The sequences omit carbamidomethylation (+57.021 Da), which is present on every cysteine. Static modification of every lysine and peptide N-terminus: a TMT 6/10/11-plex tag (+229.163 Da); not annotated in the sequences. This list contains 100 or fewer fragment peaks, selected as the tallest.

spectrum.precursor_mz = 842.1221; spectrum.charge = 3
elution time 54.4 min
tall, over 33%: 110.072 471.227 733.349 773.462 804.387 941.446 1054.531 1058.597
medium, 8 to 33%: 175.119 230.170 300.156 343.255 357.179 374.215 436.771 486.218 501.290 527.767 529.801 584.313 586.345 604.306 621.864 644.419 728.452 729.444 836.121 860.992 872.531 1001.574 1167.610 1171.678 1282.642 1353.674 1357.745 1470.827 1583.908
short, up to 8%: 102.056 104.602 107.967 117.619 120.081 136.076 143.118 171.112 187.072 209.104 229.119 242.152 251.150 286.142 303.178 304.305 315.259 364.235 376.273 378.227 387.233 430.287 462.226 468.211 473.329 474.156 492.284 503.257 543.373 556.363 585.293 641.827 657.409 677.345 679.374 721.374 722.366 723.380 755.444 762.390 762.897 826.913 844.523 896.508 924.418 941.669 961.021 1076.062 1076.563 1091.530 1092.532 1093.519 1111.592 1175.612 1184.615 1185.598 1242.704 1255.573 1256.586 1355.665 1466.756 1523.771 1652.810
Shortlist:
1. LSLTEVEGLADLIHAETEAQR (prob. 0.99)
Modified residues: only the fixed ones
Monoisotopic mass: 2523.3383 Da
Precursor error: +2.4 ppm
Explained intensity: 80%
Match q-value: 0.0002
Precursor neutral mass: 2523.344 Da
Stretches of unproven order: none
Fragment annotation: immonium E (102.056), immonium H (110.072), internal GL-CO (143.118), internal GL (171.112), y1 (175.119), internal EG (187.072), internal HA (209.104), internal EV (229.119), cleaved tag (230.170), internal GLA (242.152), internal IH (251.150), internal VEG (286.142), internal EGL (300.156), y2 (303.178), a1 (315.259), b1 (343.255), internal GLAD (357.179), internal LIH (364.235), y3 (374.215), b2 (430.287), y8-H2O++ (462.226), y8++ (471.227), y4 (503.257), y9++ (527.767), b3 (543.373), y10++ (584.313), y5 (604.306), y11++ (641.827), b4 (644.419), y12++ (677.345), y6 (733.349), b5-H2O (755.444), y14++ (762.390), y14++ M+1 (762.897), b5 (773.462), y7 (804.387), y15++ (826.913), p-H2O+++ (836.121), b14++ (860.992), b6 (872.531), b15++ (896.508), y8-NH3 (924.418), y8 (941.446), b16++ (961.021), b7 (1001.574), y9 (1054.531), b8 (1058.597), b18++ (1076.062), b18++ M+1 (1076.563), b19++ (1111.592), y10 (1167.610), b9 (1171.678), b20++ (1175.612), b10 (1242.704), y11 (1282.642), y12 (1353.674), b11 (1357.745), y13 (1466.756), b12 (1470.827), y14 (1523.771), b13 (1583.908), y15 (1652.810)

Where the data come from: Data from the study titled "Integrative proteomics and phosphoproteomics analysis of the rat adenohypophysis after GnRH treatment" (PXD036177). Organism: Rattus norvegicus. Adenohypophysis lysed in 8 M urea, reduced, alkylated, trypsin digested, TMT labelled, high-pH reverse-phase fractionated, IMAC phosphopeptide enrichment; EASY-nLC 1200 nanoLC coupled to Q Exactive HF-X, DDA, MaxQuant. The sample: material: adenohypophysis; multiplexed conditions: negative control and GnRH (gonadorelin) treated. Proteolytic enzyme: trypsin. Fragmentation by HCD.